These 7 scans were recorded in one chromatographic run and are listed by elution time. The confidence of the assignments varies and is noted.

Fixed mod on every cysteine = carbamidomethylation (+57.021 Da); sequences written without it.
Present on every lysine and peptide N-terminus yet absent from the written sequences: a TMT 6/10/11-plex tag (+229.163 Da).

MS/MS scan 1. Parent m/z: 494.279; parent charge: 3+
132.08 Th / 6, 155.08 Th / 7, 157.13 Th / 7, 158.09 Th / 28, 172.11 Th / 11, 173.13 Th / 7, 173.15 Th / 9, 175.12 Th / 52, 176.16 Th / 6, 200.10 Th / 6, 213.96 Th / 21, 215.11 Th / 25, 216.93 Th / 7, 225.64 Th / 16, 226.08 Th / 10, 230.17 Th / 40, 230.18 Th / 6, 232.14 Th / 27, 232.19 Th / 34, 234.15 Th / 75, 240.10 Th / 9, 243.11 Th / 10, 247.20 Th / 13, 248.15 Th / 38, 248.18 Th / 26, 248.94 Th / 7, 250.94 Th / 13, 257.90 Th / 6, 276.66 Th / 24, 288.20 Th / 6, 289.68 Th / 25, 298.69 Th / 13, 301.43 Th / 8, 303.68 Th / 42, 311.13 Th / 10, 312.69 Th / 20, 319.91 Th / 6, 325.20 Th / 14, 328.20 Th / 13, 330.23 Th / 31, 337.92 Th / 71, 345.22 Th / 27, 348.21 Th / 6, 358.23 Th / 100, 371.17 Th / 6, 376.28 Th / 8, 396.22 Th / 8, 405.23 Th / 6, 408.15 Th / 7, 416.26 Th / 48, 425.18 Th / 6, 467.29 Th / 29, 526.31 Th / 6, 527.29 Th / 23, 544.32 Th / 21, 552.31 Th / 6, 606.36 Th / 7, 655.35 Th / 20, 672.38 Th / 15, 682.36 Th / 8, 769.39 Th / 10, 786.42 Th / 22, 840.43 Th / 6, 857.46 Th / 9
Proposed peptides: {"QH[+15.9949]LANQQALGR": 0.60}
Identified fragments: 158.09 = y1-NH3; 172.11 = internal QA-CO; 175.12 = y1; 200.10 = internal QA; 215.11 = y2-NH3; 230.17 = whole tag; 232.14 = y2; 243.11 = internal NQ; 303.68 = b3-H2O++; 312.69 = b3++; 328.20 = y3-NH3; 330.23 = a1; 345.22 = y3; 348.21 = b4++; 358.23 = b1; 371.17 = internal NQQ; 396.22 = b5-H2O++; 405.23 = b5++; 416.26 = y4; 527.29 = y5-NH3; 544.32 = y5; 606.36 = b3-H2O; 655.35 = y6-NH3; 672.38 = y6; 769.39 = y7-NH3; 786.42 = y7; 840.43 = y8-NH3; 857.46 = y8

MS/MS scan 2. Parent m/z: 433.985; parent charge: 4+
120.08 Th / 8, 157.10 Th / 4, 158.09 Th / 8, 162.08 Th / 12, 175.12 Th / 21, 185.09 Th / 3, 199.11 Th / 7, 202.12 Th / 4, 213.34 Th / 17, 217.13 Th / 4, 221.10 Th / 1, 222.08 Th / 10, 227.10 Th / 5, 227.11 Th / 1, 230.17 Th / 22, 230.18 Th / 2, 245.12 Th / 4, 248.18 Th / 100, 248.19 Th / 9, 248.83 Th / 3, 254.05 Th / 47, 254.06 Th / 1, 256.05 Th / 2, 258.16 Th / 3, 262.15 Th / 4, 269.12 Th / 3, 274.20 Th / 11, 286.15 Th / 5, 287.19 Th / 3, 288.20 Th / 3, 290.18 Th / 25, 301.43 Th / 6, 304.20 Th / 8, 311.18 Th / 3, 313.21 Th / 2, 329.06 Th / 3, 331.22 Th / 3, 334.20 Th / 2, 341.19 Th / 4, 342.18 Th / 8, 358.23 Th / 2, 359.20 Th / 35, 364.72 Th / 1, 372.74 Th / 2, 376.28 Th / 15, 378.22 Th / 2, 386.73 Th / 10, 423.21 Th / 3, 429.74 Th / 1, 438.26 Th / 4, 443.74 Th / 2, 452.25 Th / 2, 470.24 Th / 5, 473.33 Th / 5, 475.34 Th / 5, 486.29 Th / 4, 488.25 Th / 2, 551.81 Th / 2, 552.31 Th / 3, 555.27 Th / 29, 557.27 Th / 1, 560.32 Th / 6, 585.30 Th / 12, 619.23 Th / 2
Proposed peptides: {"RRTEMPFPEPSR with an M+1 precursor": 0.99}
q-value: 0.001
Identified fragments: 120.08 = immonium F; 158.09 = y1-NH3; 175.12 = y1; 230.17 = whole tag; 245.12 = y2-NH3; 258.16 = b4+++; 262.15 = y2; 313.21 = b3-H2O++; 341.19 = y3-H2O; 342.18 = y3-NH3; 359.20 = y3; 378.22 = b4-NH3++; 386.73 = b4++; 443.74 = b5-NH3++; 452.25 = b5++; 470.24 = y4-H2O; 488.25 = y4; 585.30 = y5

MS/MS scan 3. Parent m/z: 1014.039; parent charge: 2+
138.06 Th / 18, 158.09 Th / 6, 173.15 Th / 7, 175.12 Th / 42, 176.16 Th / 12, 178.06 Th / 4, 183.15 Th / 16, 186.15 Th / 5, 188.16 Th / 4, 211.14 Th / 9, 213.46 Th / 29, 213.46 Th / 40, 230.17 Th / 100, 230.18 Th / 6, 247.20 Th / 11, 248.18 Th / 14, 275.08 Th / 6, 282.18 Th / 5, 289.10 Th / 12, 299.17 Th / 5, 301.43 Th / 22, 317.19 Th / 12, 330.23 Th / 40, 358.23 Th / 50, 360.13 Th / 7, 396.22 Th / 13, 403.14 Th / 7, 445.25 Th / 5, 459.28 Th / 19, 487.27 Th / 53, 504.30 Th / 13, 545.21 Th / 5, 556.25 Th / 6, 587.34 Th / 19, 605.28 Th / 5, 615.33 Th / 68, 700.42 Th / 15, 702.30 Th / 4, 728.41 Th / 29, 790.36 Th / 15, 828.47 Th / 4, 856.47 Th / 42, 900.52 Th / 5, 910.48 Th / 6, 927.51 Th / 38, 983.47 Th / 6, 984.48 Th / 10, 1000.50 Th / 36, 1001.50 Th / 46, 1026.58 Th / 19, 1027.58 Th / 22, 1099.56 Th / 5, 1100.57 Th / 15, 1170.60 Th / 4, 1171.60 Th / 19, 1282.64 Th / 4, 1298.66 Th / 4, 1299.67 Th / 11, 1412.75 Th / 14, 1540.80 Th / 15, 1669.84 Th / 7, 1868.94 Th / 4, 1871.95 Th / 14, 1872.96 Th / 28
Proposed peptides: {"QEQIQAVPIANCQAAR with an M+1 precursor": 0.90}
Identified fragments: 158.09 = y1-NH3; 175.12 = y1; 183.15 = internal PI-CO; 211.14 = internal PI; 230.17 = whole tag; 275.08 = internal NC; 282.18 = internal PIA; 289.10 = internal CQ; 299.17 = internal QAV; 317.19 = y3; 330.23 = a1; 358.23 = b1; 360.13 = internal CQA; 396.22 = internal QAVP; 403.14 = internal NCQ; 445.25 = y4; 459.28 = a2; 487.27 = b2; 556.25 = internal PIANC; 587.34 = a3; 605.28 = y5; 615.33 = b3; 700.42 = a4; 702.30 = y6-NH3; 728.41 = b4; 790.36 = y7; 828.47 = a5; 856.47 = b5; 910.48 = b6-NH3; 927.51 = b6; 983.47 = y9-NH3; 984.48 = y9-NH3 iso1; 1000.50 = y9; 1001.50 = y9 iso1; 1026.58 = b7; 1027.58 = b7 iso1; 1099.56 = y10; 1100.57 = y10 iso1; 1170.60 = y11; 1171.60 = y11 iso1; 1298.66 = y12; 1299.67 = y12 iso1

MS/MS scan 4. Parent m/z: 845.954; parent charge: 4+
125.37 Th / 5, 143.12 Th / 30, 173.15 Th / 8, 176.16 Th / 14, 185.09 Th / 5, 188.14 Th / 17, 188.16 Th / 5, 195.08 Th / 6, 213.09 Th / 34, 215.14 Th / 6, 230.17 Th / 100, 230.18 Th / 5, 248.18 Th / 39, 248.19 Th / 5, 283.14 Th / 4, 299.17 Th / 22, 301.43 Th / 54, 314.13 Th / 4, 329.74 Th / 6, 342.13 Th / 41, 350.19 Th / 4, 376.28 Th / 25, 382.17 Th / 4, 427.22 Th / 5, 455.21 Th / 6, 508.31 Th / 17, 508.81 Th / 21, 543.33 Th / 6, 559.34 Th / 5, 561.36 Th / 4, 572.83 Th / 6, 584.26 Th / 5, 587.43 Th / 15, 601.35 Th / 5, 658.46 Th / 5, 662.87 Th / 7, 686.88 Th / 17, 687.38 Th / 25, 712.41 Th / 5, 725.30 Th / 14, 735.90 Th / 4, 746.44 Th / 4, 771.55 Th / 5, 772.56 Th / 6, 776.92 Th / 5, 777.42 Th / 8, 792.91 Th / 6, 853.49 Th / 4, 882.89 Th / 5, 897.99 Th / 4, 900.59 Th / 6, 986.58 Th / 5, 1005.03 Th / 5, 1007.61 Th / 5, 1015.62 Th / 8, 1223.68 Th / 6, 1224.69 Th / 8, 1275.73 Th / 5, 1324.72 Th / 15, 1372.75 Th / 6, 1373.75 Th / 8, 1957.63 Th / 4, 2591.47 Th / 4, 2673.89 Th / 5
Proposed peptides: {"KAIEDEGGNPDEIEVTSECNKK with an M+2 precursor": 0.99}
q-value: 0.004
Identified fragments: 230.17 = whole tag; 329.74 = b2++; 342.13 = internal PDE; 376.28 = y1; 455.21 = internal PDEI; 508.31 = b5++; 508.81 = b5++ iso1; 572.83 = b6++; 584.26 = internal PDEIE; 587.43 = b1; 601.35 = b7++; 658.46 = b2; 662.87 = y7++; 686.88 = b9++; 687.38 = b9++ iso1; 712.41 = y8++; 771.55 = b3; 772.56 = b3 iso1; 776.92 = y9++; 777.42 = y9++ iso1; 792.91 = b11++; 897.99 = y11++; 900.59 = b4; 1007.61 = y4; 1015.62 = b5; 1223.68 = y6; 1224.69 = y6 iso1; 1324.72 = y7; 1372.75 = b9; 1373.75 = b9 iso1

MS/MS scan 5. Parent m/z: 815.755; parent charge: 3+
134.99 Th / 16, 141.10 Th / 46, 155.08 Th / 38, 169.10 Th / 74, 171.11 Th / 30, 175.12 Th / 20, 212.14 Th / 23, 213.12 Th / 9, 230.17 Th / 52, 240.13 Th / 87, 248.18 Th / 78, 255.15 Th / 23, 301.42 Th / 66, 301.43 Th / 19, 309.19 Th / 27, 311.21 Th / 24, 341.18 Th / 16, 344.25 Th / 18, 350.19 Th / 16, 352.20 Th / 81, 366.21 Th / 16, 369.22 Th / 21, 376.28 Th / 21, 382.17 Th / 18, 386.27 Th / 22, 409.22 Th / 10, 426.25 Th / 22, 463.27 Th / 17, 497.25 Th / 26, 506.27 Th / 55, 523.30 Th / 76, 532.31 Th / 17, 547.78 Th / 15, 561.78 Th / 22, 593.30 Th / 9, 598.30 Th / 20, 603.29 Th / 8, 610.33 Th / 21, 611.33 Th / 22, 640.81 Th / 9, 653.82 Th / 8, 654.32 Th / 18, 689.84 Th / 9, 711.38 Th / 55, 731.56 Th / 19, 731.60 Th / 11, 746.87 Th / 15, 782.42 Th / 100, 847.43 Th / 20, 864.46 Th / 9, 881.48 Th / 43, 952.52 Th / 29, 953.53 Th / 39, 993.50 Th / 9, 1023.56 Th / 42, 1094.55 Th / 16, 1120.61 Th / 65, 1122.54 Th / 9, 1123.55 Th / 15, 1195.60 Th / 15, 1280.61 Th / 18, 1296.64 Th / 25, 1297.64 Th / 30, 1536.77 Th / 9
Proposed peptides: {"RYWEEETTPAAVATSPGPPR with an M+1 precursor": 0.99}
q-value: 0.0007
Identified fragments: 141.10 = internal PA-CO; 155.08 = internal PG; 169.10 = internal PA; 171.11 = internal AV; 175.12 = y1; 230.17 = whole tag; 240.13 = internal PAA; 255.15 = y2-NH3; 341.18 = internal TPAA; 352.20 = y3-NH3; 369.22 = y3; 386.27 = b1; 409.22 = y4-NH3; 426.25 = y4; 497.25 = b5++; 506.27 = y5-NH3; 523.30 = y5; 532.31 = b2-NH3; 561.78 = b6++; 593.30 = y6-NH3; 603.29 = b7-H2O++; 610.33 = y6; 611.33 = y13++; 653.82 = b8-H2O++; 654.32 = b8-H2O++ iso1; 711.38 = y7; 746.87 = b10++; 782.42 = y8; 847.43 = b4-NH3; 864.46 = b4; 881.48 = y9; 952.52 = y10; 953.53 = y10 iso1; 993.50 = b5; 1023.56 = y11; 1094.55 = a6; 1120.61 = y12; 1122.54 = b6; 1123.55 = b6 iso1

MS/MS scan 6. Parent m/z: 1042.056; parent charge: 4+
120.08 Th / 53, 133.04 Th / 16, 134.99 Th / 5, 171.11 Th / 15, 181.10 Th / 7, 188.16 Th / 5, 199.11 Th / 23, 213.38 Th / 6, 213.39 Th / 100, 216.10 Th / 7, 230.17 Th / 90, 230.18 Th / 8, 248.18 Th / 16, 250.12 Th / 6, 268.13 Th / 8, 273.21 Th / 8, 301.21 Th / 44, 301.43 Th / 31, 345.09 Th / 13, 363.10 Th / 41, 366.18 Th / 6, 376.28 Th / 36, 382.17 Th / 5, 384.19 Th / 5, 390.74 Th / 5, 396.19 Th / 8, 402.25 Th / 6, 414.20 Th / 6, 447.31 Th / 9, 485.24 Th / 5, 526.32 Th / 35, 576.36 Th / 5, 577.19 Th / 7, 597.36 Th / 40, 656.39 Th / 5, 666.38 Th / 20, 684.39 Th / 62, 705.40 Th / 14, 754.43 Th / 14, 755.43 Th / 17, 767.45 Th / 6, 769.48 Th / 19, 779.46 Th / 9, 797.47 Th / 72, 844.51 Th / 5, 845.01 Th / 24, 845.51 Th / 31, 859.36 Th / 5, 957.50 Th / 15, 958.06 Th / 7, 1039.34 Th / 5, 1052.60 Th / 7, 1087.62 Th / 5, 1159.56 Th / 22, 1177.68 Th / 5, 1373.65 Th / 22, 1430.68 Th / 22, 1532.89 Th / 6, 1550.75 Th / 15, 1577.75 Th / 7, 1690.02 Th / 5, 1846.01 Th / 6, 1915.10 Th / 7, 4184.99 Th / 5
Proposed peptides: {"APQASICSDVDGFPTSQATSPEPGKKDEEAK with an M+1 precursor": 0.90}
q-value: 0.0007
Identified fragments: 120.08 = immonium F; 133.04 = immonium C(cam); 171.11 = internal PT-CO; 181.10 = internal PT-H2O; 199.11 = internal PT; 216.10 = internal SQ; 230.17 = whole tag; 273.21 = a1; 301.21 = b1; 345.09 = internal CSD-H2O; 363.10 = internal CSD; 376.28 = y1; 384.19 = internal PQAS; 414.20 = internal PTSQ; 447.31 = y2; 485.24 = internal PTSQA; 526.32 = b3; 576.36 = y3; 597.36 = b4; 656.39 = a5; 666.38 = b5-H2O; 684.39 = b5; 705.40 = y4; 769.48 = a6; 779.46 = b6-H2O; 797.47 = b6; 845.01 = y9++; 845.51 = y9++ iso1; 957.50 = b7; 958.06 = y11++; 1087.62 = y14++; 1159.56 = b9; 1177.68 = y6; 1373.65 = b11; 1430.68 = b12; 1577.75 = b13; 1915.10 = y11

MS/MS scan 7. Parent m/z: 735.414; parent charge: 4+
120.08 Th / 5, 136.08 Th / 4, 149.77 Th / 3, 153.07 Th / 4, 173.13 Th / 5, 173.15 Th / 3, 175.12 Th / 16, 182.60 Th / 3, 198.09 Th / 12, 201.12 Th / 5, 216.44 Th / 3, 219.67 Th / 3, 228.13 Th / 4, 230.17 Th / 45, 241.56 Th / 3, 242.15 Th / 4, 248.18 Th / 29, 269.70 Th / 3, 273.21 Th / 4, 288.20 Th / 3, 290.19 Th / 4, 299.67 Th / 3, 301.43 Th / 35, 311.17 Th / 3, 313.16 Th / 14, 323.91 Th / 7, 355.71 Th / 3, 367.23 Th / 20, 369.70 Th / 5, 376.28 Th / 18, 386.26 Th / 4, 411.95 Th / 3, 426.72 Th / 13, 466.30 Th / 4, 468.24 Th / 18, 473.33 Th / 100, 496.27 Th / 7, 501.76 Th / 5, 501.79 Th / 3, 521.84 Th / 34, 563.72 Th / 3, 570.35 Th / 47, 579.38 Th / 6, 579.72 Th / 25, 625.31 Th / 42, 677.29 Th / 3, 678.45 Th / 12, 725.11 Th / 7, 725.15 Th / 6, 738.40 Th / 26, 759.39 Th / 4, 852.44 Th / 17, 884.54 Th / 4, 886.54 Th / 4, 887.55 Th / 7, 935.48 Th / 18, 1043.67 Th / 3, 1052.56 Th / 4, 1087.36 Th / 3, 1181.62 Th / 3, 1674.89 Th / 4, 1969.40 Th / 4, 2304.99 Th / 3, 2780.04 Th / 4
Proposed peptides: {"HEEINTVQLATDSLDPKDPK with an M+1 precursor": 0.90}
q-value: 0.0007
Identified fragments: 173.13 = internal TV-CO; 201.12 = internal TV; 228.13 = internal IN; 230.17 = whole tag; 242.15 = internal QL; 313.16 = b3++; 367.23 = b1; 369.70 = b4++; 376.28 = y1; 426.72 = b5++; 468.24 = b6-H2O++; 473.33 = y2; 496.27 = b2; 521.84 = y5++; 570.35 = y3-H2O; 625.31 = b3; 738.40 = b4; 852.44 = b5; 935.48 = b6-H2O; 1052.56 = b7

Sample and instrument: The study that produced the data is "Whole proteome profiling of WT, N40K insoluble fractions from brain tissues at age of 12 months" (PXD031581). Sample from Mus musculus. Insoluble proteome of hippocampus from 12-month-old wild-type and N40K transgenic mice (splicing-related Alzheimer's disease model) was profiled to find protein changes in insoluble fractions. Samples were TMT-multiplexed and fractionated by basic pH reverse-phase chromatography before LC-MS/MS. Sample conditions: run type: fraction series; material: hippocampus; time: 12 months of age; extract: RIPA-insoluble fraction (8 M urea, 2% SDS); tmt mix: wild type and N40K transgenic; fraction: 35. Digest: trypsin. Mass spectrometer: Q Exactive HF. Fragmentation method: HCD.